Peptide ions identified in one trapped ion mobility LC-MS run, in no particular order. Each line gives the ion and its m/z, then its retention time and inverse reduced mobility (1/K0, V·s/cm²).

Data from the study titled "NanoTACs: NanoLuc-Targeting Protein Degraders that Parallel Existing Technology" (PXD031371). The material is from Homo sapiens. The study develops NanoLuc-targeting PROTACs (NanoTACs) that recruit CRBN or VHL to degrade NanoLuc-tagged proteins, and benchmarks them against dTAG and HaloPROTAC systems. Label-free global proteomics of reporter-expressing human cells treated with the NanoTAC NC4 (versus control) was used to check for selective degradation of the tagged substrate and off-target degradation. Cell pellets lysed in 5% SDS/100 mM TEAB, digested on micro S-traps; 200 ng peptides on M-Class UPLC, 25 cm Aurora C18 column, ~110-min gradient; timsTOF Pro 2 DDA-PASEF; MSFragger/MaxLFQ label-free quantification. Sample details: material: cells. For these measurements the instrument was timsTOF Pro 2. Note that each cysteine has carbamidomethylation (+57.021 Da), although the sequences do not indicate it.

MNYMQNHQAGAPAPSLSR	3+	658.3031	52.5	0.801
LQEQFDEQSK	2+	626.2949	39.5	0.894
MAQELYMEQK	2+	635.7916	50.7	0.920
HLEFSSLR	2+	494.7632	48.3	0.830
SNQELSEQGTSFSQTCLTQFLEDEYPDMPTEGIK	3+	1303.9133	108.5	1.142
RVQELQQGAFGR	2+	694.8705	42.4	0.944
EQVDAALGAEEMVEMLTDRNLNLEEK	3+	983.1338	109.7	1.030
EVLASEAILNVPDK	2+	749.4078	82.8	1.021
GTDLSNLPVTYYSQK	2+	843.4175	78.1	1.048
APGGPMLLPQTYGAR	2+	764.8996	75.0	1.010
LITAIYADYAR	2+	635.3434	78.1	0.923
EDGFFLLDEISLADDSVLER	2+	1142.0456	116.8	1.235
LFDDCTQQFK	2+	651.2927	62.2	0.938
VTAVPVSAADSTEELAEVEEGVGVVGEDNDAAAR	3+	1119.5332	101.6	1.221
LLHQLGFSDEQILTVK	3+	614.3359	88.3	0.846
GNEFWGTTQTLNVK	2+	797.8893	79.0	1.051
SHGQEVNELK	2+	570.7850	12.5	0.862
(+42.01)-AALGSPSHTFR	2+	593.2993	54.7	0.912
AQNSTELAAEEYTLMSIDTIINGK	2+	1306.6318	113.3	1.330
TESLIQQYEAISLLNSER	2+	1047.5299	101.5	1.188
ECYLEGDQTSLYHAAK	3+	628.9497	59.8	0.893
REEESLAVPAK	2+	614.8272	37.4	0.897
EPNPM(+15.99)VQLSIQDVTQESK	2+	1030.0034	80.4	1.149
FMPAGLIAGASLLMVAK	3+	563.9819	111.2	0.916
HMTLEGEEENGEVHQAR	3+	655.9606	39.0	0.922
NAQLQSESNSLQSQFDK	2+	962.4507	64.6	1.108
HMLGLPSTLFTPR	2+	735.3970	89.3	1.027
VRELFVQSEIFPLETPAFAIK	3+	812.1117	107.0	0.925
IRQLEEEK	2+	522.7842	12.9	0.854
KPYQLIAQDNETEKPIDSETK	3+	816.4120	53.8	0.917
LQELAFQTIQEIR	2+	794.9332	91.6	1.041
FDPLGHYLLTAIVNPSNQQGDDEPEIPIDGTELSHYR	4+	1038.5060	108.2	1.136
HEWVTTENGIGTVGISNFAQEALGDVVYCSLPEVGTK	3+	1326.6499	112.4	1.195
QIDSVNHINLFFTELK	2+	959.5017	97.1	1.148
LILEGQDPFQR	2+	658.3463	79.8	0.925
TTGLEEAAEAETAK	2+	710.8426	54.0	0.961
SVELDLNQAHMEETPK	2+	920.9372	64.5	1.169
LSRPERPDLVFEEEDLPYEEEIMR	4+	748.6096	95.6	0.908
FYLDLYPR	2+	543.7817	89.5	0.869
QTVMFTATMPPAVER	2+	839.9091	83.5	1.049
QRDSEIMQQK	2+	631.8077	12.7	0.904
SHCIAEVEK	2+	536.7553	13.8	0.854
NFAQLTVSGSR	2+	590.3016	56.1	0.873
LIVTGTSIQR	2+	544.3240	53.1	0.865
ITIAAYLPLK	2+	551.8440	93.7	0.860
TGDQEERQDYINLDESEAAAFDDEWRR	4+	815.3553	90.9	0.987
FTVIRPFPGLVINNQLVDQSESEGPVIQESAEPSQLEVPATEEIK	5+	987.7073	107.6	1.099
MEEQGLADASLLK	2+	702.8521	73.5	0.978
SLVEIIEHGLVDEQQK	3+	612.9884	97.8	0.856
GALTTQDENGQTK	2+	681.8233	14.1	0.916
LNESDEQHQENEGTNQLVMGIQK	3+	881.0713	61.7	0.937